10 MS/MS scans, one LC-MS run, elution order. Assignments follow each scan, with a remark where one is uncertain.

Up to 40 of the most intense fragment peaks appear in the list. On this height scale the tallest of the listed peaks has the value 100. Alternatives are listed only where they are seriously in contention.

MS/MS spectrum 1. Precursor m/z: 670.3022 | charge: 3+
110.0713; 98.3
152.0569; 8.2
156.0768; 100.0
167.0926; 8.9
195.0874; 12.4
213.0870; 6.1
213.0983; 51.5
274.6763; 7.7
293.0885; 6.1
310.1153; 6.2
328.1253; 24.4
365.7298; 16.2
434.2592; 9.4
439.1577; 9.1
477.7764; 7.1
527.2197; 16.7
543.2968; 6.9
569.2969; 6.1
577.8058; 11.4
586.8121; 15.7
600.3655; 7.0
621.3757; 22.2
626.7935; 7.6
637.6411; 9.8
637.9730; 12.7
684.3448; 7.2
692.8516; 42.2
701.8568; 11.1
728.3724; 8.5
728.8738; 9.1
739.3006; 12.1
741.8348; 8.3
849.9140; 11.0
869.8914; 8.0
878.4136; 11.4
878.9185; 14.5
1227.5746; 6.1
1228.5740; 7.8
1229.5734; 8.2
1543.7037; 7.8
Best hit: (tmtpro)-SRLS(ph)HSMSPDAQDGH - fairly high; or (tmtpro)-S(ph)RLSHSMSPDAQDGH - very low
Matched intensity: 77% | Protein: Cordon-bleu protein-like 1 (COBLL1, Q53SF7) | Location: 1114-1128 | Residues the ladder does not order: S1-R2, L3-S8, P9-D10, A11-Q12
Ions assigned, taking the likeliest candidate: 156.0768 y1, 213.0983 y2, 328.1253 y3, 527.2197 y5, 739.3006 y7, 274.6763 b2 2+, 741.8348 b10 2+, 195.0874 y2-H2O, 310.1153 y3-H2O, 439.1577 y4-NH3, 365.7298 b4-H3PO4 2+, 434.2592 b5-H3PO4 2+, 477.7764 b6-H3PO4 2+, 543.2968 b7-H3PO4 2+, 586.8121 b8-H3PO4 2+, 626.7935 b8-H2O 2+, 692.8516 b10-H3PO4 2+, 728.3724 b11-H3PO4 2+, 849.9140 b13-H3PO4 2+, 637.6411 p-H3PO4 3+, 213.0870 int PD, 110.0713 H immonium, 637.9730 p-H3PO4 3+ 13C, 728.8738 b11-H3PO4 2+ 13C

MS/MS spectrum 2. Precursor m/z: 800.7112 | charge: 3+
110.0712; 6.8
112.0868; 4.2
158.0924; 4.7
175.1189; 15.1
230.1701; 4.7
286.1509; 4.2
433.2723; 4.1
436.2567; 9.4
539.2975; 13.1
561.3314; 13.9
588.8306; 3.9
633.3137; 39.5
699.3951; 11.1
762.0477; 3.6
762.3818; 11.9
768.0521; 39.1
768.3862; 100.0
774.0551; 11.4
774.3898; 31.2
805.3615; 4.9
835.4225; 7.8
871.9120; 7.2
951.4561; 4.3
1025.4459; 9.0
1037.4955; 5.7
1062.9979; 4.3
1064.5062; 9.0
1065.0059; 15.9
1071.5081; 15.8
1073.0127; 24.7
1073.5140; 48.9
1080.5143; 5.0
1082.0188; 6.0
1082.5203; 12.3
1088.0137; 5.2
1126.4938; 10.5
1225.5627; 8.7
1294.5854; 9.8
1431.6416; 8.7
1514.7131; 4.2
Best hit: (tmtpro)-GAQPGRHS(ph)VTGYGDC(cam)AVGAR - high
Matched intensity: 57% | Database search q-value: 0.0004 | Protein: LIM domain-containing protein ajuba (AJUBA, Q96IF1) | Location: 256-275 | Residues the ladder does not order: G1-A2, P4-R6, H7-S8, G11-Y12, G13-D14, C15-A19
Ions assigned: 175.1189 y1, 633.3137 y6, 805.3615 y8, 1025.4459 y10, 1126.4938 y11, 1225.5627 y12, 433.2723 b2, 561.3314 b3, 436.2567 b6 2+, 158.0924 y1-NH3, 286.1509 y3-NH3, 1294.5854 y13-H3PO4, 1431.6416 y14-H3PO4, 539.2975 b8-H3PO4 2+, 588.8306 b9-H3PO4 2+, 835.4225 b14-H3PO4 2+, 768.0521 p-H3PO4 3+, 110.0712 H immonium, 112.0868 R-NH3 immonium, 768.3862 p-H3PO4 3+ 13C

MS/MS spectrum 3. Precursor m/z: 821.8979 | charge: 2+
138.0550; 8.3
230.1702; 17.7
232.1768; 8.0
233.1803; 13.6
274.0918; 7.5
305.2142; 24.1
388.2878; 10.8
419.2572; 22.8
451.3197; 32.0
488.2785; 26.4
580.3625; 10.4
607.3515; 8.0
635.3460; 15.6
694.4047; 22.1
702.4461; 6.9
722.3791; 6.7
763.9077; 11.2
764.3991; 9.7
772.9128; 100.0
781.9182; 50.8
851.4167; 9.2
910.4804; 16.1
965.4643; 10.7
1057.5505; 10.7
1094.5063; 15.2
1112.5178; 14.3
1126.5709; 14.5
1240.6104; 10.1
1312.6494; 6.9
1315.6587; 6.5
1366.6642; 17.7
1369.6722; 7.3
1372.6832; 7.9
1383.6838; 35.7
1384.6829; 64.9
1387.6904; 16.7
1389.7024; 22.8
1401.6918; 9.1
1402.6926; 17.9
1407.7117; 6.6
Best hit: (tmtpro)-NS(ph)FSENEK(tmtpro) - fairly high
Matched intensity: 46% | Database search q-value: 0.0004 | Protein: Pre-mRNA-splicing factor CWC22 homolog (CWC22, Q9HCG8) | Location: 828-835 | Residues the ladder does not order: S4-E5
Ions assigned: 451.3197 y1, 580.3625 y2, 694.4047 y3, 910.4804 y5, 1057.5505 y6, 419.2572 b1, 1126.5709 y7-H3PO4, 488.2785 b2-H3PO4, 635.3460 b3-H3PO4, 722.3791 b4-H3PO4, 851.4167 b5-H3PO4, 965.4643 b6-H3PO4, 1094.5063 b7-H3PO4, 772.9128 p-H3PO4 2+, 305.2142 whole tag

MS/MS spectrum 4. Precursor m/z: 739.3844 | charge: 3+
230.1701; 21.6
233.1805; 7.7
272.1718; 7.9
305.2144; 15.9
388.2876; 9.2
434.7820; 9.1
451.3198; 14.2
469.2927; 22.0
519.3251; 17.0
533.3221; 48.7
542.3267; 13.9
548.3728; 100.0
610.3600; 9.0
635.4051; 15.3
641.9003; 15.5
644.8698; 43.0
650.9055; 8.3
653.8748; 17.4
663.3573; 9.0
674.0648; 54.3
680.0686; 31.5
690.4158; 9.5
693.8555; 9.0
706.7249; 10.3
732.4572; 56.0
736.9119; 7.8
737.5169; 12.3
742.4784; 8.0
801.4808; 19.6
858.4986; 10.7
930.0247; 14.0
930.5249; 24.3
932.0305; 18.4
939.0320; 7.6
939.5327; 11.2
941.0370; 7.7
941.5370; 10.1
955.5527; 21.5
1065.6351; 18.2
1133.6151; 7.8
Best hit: (tmtpro)-K(tmtpro)MS(ph)QPGS(ph)PSPK(tmtpro) - high
Matched intensity: 51% | Protein: Chromodomain-helicase-DNA-binding protein 4 (CHD4, Q14839) | Location: 1529-1539 | Residues the ladder does not order: S3-S7
Ions assigned: 451.3198 y1, 548.3728 y2, 635.4051 y3, 732.4572 y4, 737.5169 b1, 434.7820 b2 2+, 801.4808 y5-H3PO4, 858.4986 y6-H3PO4, 955.5527 y7-H3PO4, 469.2927 b3-H3PO4 2+, 1065.6351 b4-H3PO4, 533.3221 b4-H3PO4 2+, 610.3600 b6-H3PO4 2+, 693.8555 b7-H3PO4 2+, 706.7249 p-H3PO4 3+, 305.2144 whole tag

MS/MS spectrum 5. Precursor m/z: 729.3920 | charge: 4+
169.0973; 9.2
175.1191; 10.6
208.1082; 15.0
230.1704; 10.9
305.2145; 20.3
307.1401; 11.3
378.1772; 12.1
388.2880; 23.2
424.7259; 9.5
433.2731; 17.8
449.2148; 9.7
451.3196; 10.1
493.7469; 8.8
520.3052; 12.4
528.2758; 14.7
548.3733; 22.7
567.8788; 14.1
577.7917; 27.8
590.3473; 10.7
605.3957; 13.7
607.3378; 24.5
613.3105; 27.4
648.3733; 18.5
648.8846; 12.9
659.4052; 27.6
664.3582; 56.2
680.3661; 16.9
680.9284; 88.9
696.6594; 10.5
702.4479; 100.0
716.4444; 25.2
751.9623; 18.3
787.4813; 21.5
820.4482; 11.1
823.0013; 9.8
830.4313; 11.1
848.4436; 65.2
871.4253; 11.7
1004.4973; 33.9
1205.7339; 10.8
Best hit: (tmtpro)-QSSGPSSS(ph)PAAAAAPEK(tmtpro)PGPK(tmtpro) - fairly high; or (tmtpro)-QSSGPSS(ph)SPAAAAAPEK(tmtpro)PGPK(tmtpro) - very low
Matched intensity: 69% | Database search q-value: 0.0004 | Protein: CAP-Gly domain-containing linker protein 2 (CLIP2, Q9UDT6) | Location: 47-67 | Residues the ladder does not order: P5-S6, S7-A10, P15-E16
Ions assigned, taking the likeliest candidate: 451.3196 y1, 548.3733 y2, 605.3957 y3, 702.4479 y4, 567.8788 y5 2+, 680.9284 y7 2+, 716.4444 y8 2+, 751.9623 y9 2+, 787.4813 y10 2+, 823.0013 y11 2+, 433.2731 b1, 520.3052 b2, 607.3378 b3, 664.3582 b4, 848.4436 b6, 830.4313 b6-H2O, 1004.4973 b8-H3PO4, 820.4482 a6, 169.0973 int PA, 659.4052 int PEK(tmtpro), 305.2145 whole tag

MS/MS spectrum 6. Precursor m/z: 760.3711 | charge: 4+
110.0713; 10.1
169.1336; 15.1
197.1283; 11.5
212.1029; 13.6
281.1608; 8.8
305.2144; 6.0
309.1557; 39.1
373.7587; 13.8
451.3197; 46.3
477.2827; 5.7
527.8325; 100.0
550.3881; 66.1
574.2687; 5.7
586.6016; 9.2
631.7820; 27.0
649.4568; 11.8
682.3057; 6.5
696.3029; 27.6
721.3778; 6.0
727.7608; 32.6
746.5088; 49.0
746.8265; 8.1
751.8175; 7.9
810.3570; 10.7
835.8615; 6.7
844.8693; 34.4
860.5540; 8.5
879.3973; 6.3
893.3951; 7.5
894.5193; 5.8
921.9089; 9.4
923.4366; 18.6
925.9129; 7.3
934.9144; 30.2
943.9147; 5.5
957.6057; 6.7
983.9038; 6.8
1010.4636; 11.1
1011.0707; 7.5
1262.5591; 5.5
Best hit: (tmtpro)-SNSQSDSHDEEVS(ph)PTPPNPVVK(tmtpro) - high
Matched intensity: 80% | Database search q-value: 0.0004 | Protein: cAMP-dependent protein kinase type I-beta regulatory subunit (PRKAR1B, P31321) | Location: 71-92 | Residues the ladder does not order: S1-Q4, S5-D6, E11-V12, S13-T15
Ions assigned: 451.3197 y1, 550.3881 y2, 649.4568 y3, 746.5088 y4, 373.7587 y4 2+, 860.5540 y5, 957.6057 y6, 527.8325 y7 2+, 721.3778 b4, 923.4366 b6, 1010.4636 b7, 574.2687 b8 2+, 1262.5591 b9, 631.7820 b9 2+, 696.3029 b10 2+, 810.3570 b12 2+, 751.8175 b11-H2O 2+, 844.8693 b13-H3PO4 2+, 893.3951 b14-H3PO4 2+, 943.9147 b15-H3PO4 2+, 983.9038 b15-H2O 2+, 169.1336 int PV-CO, 197.1283 int PV, 212.1029 int PN, 309.1557 int PPN, 110.0713 H immonium, 305.2144 whole tag

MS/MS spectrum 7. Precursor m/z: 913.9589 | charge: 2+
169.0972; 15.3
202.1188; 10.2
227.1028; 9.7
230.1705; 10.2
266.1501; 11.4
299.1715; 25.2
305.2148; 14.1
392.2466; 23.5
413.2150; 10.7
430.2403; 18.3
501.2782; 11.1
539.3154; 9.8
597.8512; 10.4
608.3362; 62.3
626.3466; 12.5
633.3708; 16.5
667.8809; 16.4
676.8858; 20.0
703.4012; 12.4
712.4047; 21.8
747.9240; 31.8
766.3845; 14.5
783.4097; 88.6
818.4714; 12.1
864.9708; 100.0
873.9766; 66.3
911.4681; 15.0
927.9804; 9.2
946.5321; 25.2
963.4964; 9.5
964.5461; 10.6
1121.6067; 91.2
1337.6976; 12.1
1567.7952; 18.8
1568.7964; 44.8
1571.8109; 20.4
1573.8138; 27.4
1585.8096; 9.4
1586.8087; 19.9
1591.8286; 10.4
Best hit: (tmtpro)-SFS(ph)PLQPGQAPTGR - high
Matched intensity: 54% | Protein: Autophagy-related protein 9A (ATG9A, Q7Z3C6) | Location: 654-667 | Residues the ladder does not order: P4-L5, P7-Q9, P11-R14
Ions assigned: 430.2403 y4, 501.2782 y5, 783.4097 y8, 911.4681 y9, 1121.6067 y11, 392.2466 b1, 539.3154 b2, 413.2150 y4-NH3, 766.3845 y8-NH3, 1337.6976 y13-H3PO4, 608.3362 b3-H3PO4, 818.4714 b5-H3PO4, 946.5321 b6-H3PO4, 864.9708 p-H3PO4 2+, 169.0972 int AP, 305.2148 whole tag

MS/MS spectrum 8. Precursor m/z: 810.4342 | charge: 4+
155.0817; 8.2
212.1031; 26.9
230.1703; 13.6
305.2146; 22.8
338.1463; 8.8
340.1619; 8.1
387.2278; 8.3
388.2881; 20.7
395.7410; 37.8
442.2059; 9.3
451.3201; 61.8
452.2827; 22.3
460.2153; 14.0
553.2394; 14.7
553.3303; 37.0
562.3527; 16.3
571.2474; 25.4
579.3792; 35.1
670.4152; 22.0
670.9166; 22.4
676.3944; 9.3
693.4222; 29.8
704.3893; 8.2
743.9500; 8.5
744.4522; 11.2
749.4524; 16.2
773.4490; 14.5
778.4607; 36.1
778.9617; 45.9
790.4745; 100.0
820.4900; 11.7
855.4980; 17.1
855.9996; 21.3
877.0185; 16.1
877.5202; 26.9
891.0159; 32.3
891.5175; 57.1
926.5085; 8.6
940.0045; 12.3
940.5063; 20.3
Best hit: (tmtpro)-FTPVASK(tmtpro)FS(ph)PGAPGGSGSQPNQK(tmtpro) - high
Matched intensity: 82% | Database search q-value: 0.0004 | Protein: Zyxin (ZYX, Q15942) | Location: 273-295 | Residues the ladder does not order: P3-V4, S6-K7, S9-A12, P13-Q19
Ions assigned: 451.3201 y1, 579.3792 y2, 693.4222 y3, 790.4745 y4, 395.7410 y4 2+, 452.2827 b1, 553.3303 b2, 749.4524 b4, 820.4900 b5, 670.4152 b7 2+, 743.9500 b8 2+, 940.0045 b12 2+, 562.3527 y2-NH3, 676.3944 y3-NH3, 773.4490 y4-NH3, 387.2278 y4-NH3 2+, 778.4607 b9-H3PO4 2+, 855.4980 b11-H3PO4 2+, 891.0159 b12-H3PO4 2+, 155.0817 int PG, 212.1031 int PN, 340.1619 int QPN, 305.2146 whole tag, 670.9166 b7 2+ 13C, 744.4522 b8 2+ 13C, 778.9617 b9-H3PO4 2+ 13C, 855.9996 b11-H3PO4 2+ 13C, 891.5175 b12-H3PO4 2+ 13C, 940.5063 b12 2+ 13C

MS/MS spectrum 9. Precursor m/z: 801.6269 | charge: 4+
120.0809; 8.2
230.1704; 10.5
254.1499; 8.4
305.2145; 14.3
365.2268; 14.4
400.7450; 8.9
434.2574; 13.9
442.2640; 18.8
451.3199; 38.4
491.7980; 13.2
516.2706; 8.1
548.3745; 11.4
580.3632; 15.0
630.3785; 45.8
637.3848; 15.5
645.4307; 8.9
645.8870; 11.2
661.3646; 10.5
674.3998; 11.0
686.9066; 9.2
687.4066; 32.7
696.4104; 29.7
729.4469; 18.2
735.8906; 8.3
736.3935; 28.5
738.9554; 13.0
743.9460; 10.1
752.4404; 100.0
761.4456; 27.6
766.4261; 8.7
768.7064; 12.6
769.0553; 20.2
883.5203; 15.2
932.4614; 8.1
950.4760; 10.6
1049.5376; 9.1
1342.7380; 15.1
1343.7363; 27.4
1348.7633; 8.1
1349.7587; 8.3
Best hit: (tmtpro)-EPVVAT(ph)VALTEARDS(ph)DSSDTDEK(tmtpro) - very low; or (tmtpro)-EPVVAT(ph)VALTEARDSDS(ph)SDTDEK(tmtpro) - very low; or (tmtpro)-EPVVAT(ph)VALTEARDSDSS(ph)DTDEK(tmtpro) - very low; or (tmtpro)-EPVVAT(ph)VALT(ph)EARDSDSSDTDEK(tmtpro) - very low
Ions assigned, taking the likeliest candidate: 451.3199 y1, 580.3632 y2, 434.2574 b1, 630.3785 b3, 729.4469 b4, 883.5203 b6-H3PO4, 305.2145 whole tag
Probable co-eluting peptide: (tmtpro)-SVGDGETVEFDVVEGEK(tmtpro), charge 3, m/z 802.08; its peaks: 637.3848 y3, 766.4261 y4, 950.4760 b7, 1049.5376 b8

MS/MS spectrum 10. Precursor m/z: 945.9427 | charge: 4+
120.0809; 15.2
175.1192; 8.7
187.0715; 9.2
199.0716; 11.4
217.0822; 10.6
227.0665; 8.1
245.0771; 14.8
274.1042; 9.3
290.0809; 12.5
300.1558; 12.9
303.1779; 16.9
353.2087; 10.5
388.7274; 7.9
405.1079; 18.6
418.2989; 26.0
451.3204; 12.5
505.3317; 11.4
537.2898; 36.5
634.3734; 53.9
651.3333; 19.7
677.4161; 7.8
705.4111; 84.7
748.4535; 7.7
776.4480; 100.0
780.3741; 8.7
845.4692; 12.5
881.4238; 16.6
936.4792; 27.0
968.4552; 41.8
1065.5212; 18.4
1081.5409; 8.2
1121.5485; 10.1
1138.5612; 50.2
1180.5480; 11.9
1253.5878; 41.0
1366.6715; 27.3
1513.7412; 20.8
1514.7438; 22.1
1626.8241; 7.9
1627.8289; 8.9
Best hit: (tmtpro)-LSEAAC(cam)EDEDSASEGLGELFLDGLSTENPHGAR - high
Matched intensity: 94% | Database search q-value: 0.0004 | Protein: Tetratricopeptide repeat protein 4 (TTC4, O95801) | Location: 233-265 | Residues the ladder does not order: E9-E18, P29-H30, G31-A32
Ions assigned: 175.1192 y1, 303.1779 y3, 537.2898 y5, 651.3333 y6, 780.3741 y7, 881.4238 y8, 968.4552 y9, 1081.5409 y10, 1138.5612 y11, 1253.5878 y12, 1366.6715 y13, 1513.7412 y14, 1626.8241 y15, 418.2989 b1, 505.3317 b2, 634.3734 b3, 705.4111 b4, 776.4480 b5, 936.4792 b6, 1065.5212 b7, 1180.5480 b8, 677.4161 a4, 748.4535 a5, 187.0715 int EG, 199.0716 int SE-H2O, 217.0822 int SE, 227.0665 int ED-H2O, 245.0771 int ED, 274.1042 int DSA, 290.0809 int C(cam)E, 300.1558 int EGL, 405.1079 int C(cam)ED, 120.0809 F immonium, 1514.7438 y14 13C, 1627.8289 y15 13C

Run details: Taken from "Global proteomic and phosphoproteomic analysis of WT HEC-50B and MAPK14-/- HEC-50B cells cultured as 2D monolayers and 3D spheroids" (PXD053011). Species of origin: Homo sapiens. The study asks how 3D spheroid culture, which mimics malignant peritoneal effusion, changes the proteome and phosphoproteome of high grade endometrial carcinoma cells, and whether the kinase MAPK14 (p38a) is needed for these changes. Wild type and MAPK14 knockout HEC-50B cells were grown as 2D monolayers or 3D spheroids for 12 days in biological triplicate, then TMTpro 16plex labelled and pooled. These runs are the phosphopeptide-enriched fractions of the pooled plex. Sample details: strain: HEC-50B; material: cells; time: 12 days culture; extract: phosphopeptides (Fe-NTA enrichment); mixed conditions: wild type and MAPK14 knockout, 2D monolayer and 3D spheroid; fraction: 2. Digestion enzyme: trypsin. Acquisition details: instrument Orbitrap Exploris 480, fragmentation HCD.